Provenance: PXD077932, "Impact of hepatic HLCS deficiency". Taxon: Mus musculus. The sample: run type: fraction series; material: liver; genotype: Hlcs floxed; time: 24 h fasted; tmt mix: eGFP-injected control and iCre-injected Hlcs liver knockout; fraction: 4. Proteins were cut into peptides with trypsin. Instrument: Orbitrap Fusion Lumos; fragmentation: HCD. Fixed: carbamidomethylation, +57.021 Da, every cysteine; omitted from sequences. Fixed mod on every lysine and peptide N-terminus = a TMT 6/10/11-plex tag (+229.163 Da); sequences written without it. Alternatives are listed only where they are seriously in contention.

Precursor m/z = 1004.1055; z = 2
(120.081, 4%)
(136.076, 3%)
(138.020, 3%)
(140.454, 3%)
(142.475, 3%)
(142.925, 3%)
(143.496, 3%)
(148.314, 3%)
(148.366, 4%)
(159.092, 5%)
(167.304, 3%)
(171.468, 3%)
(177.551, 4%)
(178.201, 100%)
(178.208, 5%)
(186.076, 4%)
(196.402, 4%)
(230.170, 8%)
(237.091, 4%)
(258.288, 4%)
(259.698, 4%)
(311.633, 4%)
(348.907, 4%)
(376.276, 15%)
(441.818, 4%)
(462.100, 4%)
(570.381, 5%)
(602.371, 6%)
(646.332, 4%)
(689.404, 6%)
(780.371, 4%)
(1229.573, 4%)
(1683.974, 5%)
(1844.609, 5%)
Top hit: no peptide assigned
Measured neutral mass: 2006.196 Da